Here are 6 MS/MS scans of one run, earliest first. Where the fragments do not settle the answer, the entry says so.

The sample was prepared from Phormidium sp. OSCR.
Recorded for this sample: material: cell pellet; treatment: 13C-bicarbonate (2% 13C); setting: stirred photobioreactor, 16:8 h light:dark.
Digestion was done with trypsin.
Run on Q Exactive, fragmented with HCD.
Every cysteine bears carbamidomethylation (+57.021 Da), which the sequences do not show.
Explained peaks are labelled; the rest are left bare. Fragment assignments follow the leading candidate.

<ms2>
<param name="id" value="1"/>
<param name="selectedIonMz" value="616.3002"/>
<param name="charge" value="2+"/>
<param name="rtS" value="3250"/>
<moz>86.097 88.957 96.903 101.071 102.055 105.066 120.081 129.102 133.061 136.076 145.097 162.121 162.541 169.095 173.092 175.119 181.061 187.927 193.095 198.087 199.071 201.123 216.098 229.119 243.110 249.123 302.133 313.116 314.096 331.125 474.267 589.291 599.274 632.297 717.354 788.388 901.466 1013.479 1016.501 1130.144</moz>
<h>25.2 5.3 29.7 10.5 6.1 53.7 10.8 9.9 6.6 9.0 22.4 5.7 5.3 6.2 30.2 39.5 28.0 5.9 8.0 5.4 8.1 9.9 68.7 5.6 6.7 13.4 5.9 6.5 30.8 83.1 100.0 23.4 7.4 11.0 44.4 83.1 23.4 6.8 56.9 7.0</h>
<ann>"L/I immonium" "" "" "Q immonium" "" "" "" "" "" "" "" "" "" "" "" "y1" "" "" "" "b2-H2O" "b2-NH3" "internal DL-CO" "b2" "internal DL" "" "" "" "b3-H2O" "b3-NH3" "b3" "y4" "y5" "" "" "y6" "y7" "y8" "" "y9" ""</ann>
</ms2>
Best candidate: SQDLAQDPTTR
Match confidence: 0.99
Bond coverage: 7 of 10
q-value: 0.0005
Stretches of unproven order: S1-Q2, P8-T10

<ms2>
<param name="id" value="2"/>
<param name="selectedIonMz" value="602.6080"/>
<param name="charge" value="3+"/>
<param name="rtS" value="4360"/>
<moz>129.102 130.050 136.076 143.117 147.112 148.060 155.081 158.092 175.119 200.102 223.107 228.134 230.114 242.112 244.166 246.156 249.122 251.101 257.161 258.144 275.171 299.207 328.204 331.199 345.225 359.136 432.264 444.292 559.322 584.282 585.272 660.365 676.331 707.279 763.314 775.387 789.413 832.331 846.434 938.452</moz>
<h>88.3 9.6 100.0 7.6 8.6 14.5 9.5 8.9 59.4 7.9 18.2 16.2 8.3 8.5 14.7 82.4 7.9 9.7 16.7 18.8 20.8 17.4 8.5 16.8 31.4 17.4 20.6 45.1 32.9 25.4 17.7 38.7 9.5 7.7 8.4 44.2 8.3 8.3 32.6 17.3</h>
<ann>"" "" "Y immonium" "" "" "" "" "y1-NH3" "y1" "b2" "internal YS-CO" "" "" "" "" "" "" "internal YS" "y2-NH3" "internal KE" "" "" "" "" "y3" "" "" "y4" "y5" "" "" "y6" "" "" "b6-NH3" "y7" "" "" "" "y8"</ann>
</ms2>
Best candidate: QACKEYSYDTDVAVR selected as M+1
Match confidence: 0.85
Other contenders: none of these (prob. 0.15)
Bond coverage: 8 of 14
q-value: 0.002
Stretches of unproven order: Q1-A2, C3-S7, A13-V14

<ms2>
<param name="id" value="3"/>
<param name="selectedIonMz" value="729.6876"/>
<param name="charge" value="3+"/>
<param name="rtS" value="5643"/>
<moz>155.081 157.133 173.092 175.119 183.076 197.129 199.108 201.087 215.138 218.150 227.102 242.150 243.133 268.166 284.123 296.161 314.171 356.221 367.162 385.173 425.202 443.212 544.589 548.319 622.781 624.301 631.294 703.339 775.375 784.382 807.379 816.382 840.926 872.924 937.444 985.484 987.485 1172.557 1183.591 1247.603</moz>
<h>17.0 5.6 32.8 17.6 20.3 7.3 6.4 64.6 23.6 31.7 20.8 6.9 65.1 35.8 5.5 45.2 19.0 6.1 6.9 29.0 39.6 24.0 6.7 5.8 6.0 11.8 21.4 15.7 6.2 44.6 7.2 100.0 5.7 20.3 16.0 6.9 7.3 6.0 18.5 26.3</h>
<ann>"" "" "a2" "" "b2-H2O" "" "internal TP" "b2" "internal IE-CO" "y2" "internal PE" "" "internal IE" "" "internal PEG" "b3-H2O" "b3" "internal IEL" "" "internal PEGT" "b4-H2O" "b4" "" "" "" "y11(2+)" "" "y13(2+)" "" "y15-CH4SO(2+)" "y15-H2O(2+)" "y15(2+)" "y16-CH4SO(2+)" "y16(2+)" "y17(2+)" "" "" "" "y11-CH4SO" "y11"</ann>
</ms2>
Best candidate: EAIELPEGTPEKM(ox)D(me)AQAEAK
Match confidence: 0.20
Other contenders: EAIELPEGTPE(me)KM(ox)DAQAEAK (prob. 0.10); EAIELPEGTPEKM(ox)DAQAE(me)AK (prob. 0.10); none of these (prob. 0.60)
The site of the modification is ambiguous.

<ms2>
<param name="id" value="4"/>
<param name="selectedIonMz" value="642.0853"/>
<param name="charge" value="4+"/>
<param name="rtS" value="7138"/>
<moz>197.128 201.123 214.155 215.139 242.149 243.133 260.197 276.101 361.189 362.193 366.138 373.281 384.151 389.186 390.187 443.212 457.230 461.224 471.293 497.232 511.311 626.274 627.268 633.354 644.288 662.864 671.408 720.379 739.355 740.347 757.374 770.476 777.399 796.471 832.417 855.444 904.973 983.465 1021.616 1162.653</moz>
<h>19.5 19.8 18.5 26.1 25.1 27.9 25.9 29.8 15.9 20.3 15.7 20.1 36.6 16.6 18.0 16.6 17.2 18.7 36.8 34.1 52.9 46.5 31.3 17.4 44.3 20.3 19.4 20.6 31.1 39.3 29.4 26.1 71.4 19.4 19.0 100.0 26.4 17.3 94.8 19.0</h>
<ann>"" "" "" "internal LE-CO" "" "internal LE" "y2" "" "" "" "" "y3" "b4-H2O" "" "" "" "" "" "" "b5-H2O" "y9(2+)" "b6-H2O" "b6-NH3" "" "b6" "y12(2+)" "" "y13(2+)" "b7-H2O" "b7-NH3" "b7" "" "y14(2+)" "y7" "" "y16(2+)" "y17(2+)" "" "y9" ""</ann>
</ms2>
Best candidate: E(me)NSGLEIVGVNDTSDPKTNAHLLK
Match confidence: 0.35
Other contenders: none of these (prob. 0.65)

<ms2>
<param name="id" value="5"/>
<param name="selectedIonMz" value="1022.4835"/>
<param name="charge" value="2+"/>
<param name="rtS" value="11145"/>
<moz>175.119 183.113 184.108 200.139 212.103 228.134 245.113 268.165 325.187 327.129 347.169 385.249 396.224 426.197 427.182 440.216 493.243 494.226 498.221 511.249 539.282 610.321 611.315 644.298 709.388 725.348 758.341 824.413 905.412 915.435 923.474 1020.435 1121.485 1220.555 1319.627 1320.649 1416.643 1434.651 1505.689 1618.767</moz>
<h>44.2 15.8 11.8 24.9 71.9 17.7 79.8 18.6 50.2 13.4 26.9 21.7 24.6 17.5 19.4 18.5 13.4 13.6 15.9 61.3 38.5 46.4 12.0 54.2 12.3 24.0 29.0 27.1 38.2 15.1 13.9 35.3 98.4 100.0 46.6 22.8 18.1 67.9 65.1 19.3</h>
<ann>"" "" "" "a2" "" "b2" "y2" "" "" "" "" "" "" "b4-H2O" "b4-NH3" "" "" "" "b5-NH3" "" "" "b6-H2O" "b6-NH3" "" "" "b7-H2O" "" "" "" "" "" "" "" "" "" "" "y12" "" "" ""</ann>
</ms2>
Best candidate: QVTDAIDQSLAHPEFFPE
Match confidence: 0.60
Other contenders: none of these (prob. 0.40)

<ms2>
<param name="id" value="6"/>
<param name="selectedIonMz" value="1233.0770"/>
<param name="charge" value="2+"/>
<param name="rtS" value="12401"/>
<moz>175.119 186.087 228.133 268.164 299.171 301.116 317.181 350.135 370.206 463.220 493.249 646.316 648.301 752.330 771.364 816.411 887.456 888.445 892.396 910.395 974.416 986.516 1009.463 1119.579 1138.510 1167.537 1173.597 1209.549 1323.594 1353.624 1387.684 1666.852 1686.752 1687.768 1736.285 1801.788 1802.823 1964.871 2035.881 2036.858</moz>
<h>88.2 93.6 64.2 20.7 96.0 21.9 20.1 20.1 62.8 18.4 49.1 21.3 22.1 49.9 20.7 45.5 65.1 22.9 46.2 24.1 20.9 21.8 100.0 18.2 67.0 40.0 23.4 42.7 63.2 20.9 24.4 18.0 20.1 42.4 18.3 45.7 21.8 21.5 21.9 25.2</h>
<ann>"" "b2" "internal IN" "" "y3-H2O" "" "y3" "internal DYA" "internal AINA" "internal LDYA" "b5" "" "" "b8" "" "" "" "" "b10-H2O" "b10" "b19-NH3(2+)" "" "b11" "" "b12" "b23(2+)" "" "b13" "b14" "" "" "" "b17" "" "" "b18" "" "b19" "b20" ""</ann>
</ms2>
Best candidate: ANHGLSGDSAVEANSYLDYAINAL
Match confidence: 0.99
Bond coverage: 14 of 23
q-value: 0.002
Stretches of unproven order: A1-N2, H3-L5, S6-D8, S9-A10, S15-L17, N22-A23